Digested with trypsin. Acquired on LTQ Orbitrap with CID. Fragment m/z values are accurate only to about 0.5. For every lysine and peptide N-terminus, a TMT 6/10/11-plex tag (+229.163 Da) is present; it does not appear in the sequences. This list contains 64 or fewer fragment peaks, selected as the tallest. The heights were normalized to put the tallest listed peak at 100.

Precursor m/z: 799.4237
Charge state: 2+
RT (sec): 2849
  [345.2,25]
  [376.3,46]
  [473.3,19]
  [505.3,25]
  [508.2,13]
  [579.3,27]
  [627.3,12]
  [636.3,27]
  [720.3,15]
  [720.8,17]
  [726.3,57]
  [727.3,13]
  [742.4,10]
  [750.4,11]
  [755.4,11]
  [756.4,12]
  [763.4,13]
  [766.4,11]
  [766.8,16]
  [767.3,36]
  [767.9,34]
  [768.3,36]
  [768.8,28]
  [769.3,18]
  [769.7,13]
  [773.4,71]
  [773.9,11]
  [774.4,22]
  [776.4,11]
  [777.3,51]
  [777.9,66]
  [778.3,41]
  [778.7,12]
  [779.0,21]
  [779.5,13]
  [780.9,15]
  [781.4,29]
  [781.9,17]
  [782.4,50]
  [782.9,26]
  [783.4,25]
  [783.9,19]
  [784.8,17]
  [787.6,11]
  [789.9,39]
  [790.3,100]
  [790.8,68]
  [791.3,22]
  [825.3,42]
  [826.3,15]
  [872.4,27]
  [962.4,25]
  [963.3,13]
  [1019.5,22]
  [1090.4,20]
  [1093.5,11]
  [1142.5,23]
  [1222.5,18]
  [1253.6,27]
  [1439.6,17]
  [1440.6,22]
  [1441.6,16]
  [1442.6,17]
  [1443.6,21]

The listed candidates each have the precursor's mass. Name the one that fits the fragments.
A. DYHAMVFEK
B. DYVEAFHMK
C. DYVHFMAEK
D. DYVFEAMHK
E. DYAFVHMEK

Selected: E, DYAFVHMEK. Per candidate, the matched b and y ions number 10 for A, 8 for B, 9 for C, 7 for D and 17 for E.

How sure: 99%
What each peak is:
mz,ion
376.3,y1
505.3,y2
636.3,y3
773.4,y4
872.4,y5
1019.5,y6
1090.4,y7
1253.6,y8
627.3,y8 2+
345.2,b1
508.2,b2
579.3,b3
726.3,b4
825.3,b5
962.4,b6
1093.5,b7
1222.5,b8
756.4,y4-NH3
790.3,prec-H2O 2+
727.3,b4 iso1
826.3,b5 iso1
963.3,b6 iso1